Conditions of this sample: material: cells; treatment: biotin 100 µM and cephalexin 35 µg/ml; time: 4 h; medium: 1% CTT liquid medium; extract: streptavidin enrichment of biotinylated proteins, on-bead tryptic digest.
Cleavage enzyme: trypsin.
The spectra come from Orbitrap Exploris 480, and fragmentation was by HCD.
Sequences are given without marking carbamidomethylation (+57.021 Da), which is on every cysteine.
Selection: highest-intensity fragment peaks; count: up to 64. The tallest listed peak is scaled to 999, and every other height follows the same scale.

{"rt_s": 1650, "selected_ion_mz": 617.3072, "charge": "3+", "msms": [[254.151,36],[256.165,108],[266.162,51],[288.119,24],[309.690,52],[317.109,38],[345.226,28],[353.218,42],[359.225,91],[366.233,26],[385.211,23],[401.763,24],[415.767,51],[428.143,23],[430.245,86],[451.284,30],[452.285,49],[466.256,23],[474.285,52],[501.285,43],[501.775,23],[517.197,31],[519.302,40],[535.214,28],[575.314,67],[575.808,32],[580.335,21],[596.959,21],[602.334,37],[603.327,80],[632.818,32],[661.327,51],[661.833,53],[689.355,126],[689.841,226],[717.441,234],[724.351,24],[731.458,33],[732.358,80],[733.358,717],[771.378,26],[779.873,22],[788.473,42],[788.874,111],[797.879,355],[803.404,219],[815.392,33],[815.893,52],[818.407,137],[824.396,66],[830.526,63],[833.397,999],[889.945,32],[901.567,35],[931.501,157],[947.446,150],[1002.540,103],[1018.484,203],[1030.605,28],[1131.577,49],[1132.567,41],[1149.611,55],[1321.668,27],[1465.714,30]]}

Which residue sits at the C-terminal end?
That is arginine (R).

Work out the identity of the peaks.
256.165: b3
288.119: int. AES
317.109: int. SGGD
385.211: b4
466.256: y7^2
474.285: y3
501.775: y8^2
575.314: y9^2
603.327: y4
632.818: y10^2
661.327: y11^2
661.833: y11^2 iso1
689.841: y12^2
724.351: y13-18^2
732.358: y5
733.358: y13^2
788.874: y14-18^2
797.879: y14^2
803.404: y6
824.396: y15-18^2
833.397: y15^2
889.945: y16^2
931.501: y7
1002.540: y8
1131.577: y9-18
1132.567: y9-17
1149.611: y9
1321.668: y11
1465.714: y13

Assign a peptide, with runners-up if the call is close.
1) ALAESGGDFAKAEEWLR (near certain, 99%)
Probably co-isolated: KHPGVVVIAEESTAWPK, charge 3, m/z 616.67; its peaks: b2 266.162, y3 430.245, y4 501.285, b5 519.302, y5 602.334, b7 717.441, y7 818.407, b8 830.526, b9 901.567, y8 947.446, y9 1018.484, b10 1030.605